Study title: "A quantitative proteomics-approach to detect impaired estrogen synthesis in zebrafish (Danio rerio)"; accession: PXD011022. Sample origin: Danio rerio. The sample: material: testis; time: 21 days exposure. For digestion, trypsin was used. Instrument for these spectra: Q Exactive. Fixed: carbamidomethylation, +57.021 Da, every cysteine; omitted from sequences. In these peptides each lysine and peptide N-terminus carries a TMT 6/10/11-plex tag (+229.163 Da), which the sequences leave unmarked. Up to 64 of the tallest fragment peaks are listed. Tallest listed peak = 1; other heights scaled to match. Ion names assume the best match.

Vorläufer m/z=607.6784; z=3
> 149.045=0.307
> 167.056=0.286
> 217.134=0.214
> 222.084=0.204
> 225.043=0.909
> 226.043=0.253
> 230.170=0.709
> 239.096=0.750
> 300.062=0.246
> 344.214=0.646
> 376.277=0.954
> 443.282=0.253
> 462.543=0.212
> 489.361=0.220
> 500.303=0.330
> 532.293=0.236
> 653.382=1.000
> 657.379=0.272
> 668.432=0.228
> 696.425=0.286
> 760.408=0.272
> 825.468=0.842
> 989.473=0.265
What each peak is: 376.277 (y1+), 653.382 (y4+), 344.214 (b1+), 443.282 (b2+), 500.303 (b3+), 696.425 (b5+), 825.468 (b6+), 668.432 (a5+), 230.170 (whole tag)
Best hit: NVGPVEVPFGGYK
How sure: 0.99
Molecular formula: C80[13C]8H135N17[15N]2O22
Error: -5.7 ppm
Explained intensity: 53%
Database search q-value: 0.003
Protein: 4-trimethylaminobutyraldehyde dehydrogenase A (aldh9a1a, Q7ZVB2)
Location: 463-475
Observed mass: 1820.013 Da
Specificity: one end was not made by the enzyme